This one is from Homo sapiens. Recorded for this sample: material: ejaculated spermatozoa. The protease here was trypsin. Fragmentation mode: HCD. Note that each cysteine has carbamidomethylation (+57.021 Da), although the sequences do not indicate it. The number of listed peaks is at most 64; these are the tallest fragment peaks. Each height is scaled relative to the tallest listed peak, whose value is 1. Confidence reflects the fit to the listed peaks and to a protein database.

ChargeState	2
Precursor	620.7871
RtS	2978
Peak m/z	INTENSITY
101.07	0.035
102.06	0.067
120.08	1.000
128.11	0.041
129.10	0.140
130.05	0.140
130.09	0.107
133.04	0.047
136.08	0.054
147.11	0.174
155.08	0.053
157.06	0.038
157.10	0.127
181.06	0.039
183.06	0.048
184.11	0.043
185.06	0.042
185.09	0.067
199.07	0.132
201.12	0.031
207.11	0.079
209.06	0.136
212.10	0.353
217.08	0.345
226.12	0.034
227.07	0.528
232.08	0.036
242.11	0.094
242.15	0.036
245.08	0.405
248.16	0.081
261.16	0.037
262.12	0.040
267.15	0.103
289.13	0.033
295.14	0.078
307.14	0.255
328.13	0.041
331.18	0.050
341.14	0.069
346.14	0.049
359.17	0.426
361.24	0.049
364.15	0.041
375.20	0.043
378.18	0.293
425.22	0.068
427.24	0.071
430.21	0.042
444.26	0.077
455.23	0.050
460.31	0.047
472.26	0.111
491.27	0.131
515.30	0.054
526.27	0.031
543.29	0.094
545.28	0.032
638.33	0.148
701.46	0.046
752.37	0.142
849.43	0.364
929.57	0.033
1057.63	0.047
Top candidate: (ac)-DSFPNFLACK
Reliability: 99%
Mods: acetylation on the N-terminus; Calculated monoisotopic mass: 1239.5594 Da; Error: +0.2 ppm; Neutral mass: 1239.560 Da; Order not shown by the fragments: D1-S2
Peak assignments: y1 = 147.11, y2 = 307.14, y3 = 378.18, y4 = 491.27, y5 = 638.33, y6 = 752.37, y7 = 849.43, y7²⁺ = 425.22, b2 = 245.08, y1-H2O = 129.10, y1-NH3 = 130.09, y2-H2O = 289.13, b2-H2O = 227.07, a1 = 130.05, a2 = 217.08, a3 = 364.15, int PN-CO = 184.11, int PN = 212.10, int AC = 232.08, int FL = 261.16, int NF = 262.12, int FPN = 359.17, int NFL = 375.20, int PNFL = 472.26, int PNFLA = 543.29, imm(F) = 120.08, imm(C(cam)) = 133.04